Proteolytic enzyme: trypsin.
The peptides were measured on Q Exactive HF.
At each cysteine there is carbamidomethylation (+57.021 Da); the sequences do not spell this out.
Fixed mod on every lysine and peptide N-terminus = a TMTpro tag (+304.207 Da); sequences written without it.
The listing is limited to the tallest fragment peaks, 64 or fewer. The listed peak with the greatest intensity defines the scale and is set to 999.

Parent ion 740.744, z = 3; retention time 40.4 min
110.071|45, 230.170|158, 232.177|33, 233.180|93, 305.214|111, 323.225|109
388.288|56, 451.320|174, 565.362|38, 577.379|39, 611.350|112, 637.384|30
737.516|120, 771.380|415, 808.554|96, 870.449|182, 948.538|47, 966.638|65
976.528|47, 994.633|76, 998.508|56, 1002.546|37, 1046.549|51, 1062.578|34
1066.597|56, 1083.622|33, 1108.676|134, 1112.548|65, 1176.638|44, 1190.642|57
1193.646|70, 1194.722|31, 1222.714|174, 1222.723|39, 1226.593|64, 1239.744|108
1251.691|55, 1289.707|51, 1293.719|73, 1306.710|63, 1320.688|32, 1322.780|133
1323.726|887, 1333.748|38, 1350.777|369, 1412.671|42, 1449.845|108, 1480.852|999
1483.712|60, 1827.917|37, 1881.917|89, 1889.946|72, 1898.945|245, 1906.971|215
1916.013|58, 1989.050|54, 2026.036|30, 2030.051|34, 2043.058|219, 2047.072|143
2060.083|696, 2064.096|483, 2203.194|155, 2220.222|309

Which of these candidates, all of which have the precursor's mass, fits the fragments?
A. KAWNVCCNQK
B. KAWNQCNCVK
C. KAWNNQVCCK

Best fit: C
Compare the matched b and y ions: 9 for A, 9 for B and 16 for C.

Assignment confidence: very high
Peaks accounted for:
451.32 → y1
611.35 → y2
771.38 → y3
870.45 → y4
998.51 → y5
1112.55 → y6
1226.59 → y7
1412.67 → y8
1483.71 → y9
737.52 → b1
808.55 → b2
994.63 → b3
1108.68 → b4
1222.72 → b5
1350.78 → b6
1449.85 → b7
1333.75 → b6-NH3
966.64 → a3
1194.72 → a5
1322.78 → a6
2220.22 → prec
305.21 → intact tag